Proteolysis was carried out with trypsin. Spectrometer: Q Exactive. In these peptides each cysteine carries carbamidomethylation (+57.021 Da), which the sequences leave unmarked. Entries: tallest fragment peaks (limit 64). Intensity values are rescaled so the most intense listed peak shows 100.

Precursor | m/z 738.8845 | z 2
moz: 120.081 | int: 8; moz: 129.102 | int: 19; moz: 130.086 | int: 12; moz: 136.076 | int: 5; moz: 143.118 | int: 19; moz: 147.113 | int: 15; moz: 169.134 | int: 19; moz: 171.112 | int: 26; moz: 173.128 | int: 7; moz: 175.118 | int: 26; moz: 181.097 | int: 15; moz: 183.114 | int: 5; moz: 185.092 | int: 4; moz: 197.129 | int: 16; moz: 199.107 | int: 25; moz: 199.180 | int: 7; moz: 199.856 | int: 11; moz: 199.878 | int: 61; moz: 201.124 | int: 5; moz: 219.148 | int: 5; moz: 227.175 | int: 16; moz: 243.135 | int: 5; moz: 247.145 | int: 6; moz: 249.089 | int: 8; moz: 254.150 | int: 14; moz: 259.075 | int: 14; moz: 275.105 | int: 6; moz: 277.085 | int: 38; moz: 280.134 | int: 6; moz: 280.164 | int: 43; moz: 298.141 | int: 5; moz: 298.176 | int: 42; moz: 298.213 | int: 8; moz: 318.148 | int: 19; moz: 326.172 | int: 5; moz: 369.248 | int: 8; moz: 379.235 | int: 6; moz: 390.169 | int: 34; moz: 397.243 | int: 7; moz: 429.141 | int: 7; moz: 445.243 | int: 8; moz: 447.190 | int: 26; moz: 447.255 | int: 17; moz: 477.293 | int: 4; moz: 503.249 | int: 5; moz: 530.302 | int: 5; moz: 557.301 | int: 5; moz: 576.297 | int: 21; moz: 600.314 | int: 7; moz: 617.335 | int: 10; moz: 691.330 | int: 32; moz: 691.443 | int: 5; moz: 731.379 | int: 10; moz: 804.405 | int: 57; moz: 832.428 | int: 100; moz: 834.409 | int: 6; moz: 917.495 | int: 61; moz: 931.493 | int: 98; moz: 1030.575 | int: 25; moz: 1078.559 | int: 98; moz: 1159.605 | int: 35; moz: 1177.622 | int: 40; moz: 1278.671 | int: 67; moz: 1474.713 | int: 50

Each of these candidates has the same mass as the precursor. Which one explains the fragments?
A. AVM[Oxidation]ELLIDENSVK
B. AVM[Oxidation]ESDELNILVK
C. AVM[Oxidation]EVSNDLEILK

AVM[Oxidation]ELLIDENSVK, listed as A.

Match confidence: 99%
Peak annotations:
y1-H2O 129.102
y1-NH3 130.086
a2 143.118
y1 147.113
b2 171.112
b3-CH4SO 254.150
b3 318.148
internal-M[Oxidation]EL 390.169
b4 447.190
y4 447.255
internal-M[Oxidation]ELL 503.249
y5 576.297
y6 691.330
y7 804.405
y8 917.495
y9 1030.575
Likely also present: VPTVFVTNSGNALR (2+), giving y1 175.118, b2 197.129, b3 298.176, b4 397.243, y5 530.302, y6 617.335, y7 731.379, y8 832.428, y9 931.493, y10 1078.559, y11 1177.622, y12 1278.671